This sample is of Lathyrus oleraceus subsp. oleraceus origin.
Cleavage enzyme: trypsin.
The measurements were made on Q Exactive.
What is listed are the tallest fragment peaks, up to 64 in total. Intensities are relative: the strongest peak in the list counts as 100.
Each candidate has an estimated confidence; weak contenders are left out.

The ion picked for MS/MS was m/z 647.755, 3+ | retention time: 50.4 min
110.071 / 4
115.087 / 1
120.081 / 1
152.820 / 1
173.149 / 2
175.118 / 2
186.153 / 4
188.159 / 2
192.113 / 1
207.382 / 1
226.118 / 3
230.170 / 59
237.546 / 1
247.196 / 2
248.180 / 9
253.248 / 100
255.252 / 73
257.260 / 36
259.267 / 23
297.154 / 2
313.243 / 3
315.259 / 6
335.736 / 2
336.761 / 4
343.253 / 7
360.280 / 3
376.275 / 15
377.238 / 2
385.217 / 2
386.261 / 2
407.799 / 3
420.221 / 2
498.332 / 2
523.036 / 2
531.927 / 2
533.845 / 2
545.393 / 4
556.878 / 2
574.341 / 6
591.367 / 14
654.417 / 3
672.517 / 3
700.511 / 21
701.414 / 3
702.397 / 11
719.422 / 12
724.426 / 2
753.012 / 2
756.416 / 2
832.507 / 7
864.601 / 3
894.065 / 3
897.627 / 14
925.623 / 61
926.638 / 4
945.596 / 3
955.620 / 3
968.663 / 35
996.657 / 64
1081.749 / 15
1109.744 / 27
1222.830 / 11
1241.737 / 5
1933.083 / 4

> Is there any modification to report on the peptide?
Yes, this peptide has a TMT 6/10/11-plex tag on the N-terminus, a TMT 6/10/11-plex tag on K2 and a TMT 6/10/11-plex tag on K11.

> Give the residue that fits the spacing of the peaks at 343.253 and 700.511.
It works out to 357.258, which fits lysine (K) with a TMT 6/10/11-plex tag (residue mass 357.258).

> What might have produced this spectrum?
(tmt)-IK(tmt)PQALLQQSK(tmt)
Probability correct: 99%

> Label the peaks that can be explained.
tag ion (230.170), int PQA (297.154), a1 (315.259), b1 (343.253), y1 (376.275), y3-NH3 (574.341), y3 (591.367), int K(tmt)PQA (654.417), a2 (672.517), b2 (700.511), y4-H2O (701.414), y4-NH3 (702.397), y4 (719.422), y5 (832.507), a4 (897.627), b4 (925.623), y6 (945.596), a5 (968.663), b5 (996.657), a6 (1081.749), b6 (1109.744), b7 (1222.830), y9 (1241.737)

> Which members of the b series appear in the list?
b1, b2, b4, b5, b6 and b7.